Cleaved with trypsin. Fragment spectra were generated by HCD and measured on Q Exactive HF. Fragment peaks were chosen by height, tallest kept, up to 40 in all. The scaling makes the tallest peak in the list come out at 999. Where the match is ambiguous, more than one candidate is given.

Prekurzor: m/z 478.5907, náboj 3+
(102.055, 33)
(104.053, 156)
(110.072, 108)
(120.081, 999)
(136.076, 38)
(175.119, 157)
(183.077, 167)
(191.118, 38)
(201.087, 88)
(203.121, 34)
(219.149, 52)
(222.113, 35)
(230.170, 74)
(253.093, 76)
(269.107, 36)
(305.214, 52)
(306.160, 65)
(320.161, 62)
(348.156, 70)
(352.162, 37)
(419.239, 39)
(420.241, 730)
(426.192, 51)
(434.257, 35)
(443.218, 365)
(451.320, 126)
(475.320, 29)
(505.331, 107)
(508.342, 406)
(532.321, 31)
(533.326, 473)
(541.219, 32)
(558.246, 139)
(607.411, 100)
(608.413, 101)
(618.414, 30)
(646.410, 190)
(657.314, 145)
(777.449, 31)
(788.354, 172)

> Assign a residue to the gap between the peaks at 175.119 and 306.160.
The interval measures 131.041 and matches methionine (M), residue mass 131.040.

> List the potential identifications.
[TMTpro]-DIIMVDHMR [0.99]

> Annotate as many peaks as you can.
imm. M: 104.053
imm. H: 110.072
y1+: 175.119
y3++: 222.113
int(DH): 253.093
int(HM): 269.107
cleaved tag: 305.214
y2+: 306.160
int(VDH): 352.162
b1+: 420.241
y3-NH3+: 426.192
y3+: 443.218
a2+: 505.331
b2+: 533.326
y4-NH3+: 541.219
y4+: 558.246
a3+: 618.414
b3+: 646.410
y5+: 657.314
b4+: 777.449
y6+: 788.354

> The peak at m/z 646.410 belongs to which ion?
Peak m/z 646.410 -> b3+: the first 3 residues (DII), charge 1+.